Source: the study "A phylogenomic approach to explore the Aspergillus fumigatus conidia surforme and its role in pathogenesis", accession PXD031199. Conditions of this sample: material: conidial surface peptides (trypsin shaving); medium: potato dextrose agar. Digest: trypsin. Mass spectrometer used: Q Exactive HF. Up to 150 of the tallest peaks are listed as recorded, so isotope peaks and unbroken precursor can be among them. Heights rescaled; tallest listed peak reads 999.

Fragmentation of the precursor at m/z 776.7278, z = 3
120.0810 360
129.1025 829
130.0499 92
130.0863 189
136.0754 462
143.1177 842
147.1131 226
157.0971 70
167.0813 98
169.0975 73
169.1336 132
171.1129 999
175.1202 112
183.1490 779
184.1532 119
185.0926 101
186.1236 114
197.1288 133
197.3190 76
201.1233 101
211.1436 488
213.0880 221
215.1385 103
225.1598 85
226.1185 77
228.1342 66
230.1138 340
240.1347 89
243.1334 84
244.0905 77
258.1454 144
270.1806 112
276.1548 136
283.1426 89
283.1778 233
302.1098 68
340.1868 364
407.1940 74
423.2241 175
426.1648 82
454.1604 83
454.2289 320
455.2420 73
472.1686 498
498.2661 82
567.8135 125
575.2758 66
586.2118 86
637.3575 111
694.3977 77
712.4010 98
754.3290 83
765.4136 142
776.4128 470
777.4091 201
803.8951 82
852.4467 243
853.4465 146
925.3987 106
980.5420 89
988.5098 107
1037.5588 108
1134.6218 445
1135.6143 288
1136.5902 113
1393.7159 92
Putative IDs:
* AVVPLENPDGSDPGKSGALTFEK (confidence 99%)
Formula: C102H162N26O36 | Theoretical neutral mass: 2327.1645 Da | Precursor mass error: -1.3 ppm | Backbone bonds with an ion: 12 of 22 | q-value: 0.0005 | Precursor neutral mass: 2327.162 Da | Termini: one end was not made by the enzyme
Peak labels: 171.11 -> b2 | 143.12 -> a2 | 129.10 -> y1-H2O | 472.17 -> PDGSD internal | 1134.62 -> y11 | 340.19 -> PLE internal | 120.08 -> F immonium | 454.23 -> PLEN internal | 852.45 -> y8 | 283.18 -> PGK internal | 147.11 -> y1 | 130.09 -> y1-NH3 | 423.22 -> y3 | 853.45 -> y8 M+1 | 258.15 -> y2-H2O | 765.41 -> y7 | 276.15 -> y2 | 567.81 -> y11²⁺ | 270.18 -> b3 | 637.36 -> y5 | 1037.56 -> y10 | 1393.72 -> y14 | 980.54 -> y9 | 498.27 -> PGKSGA internal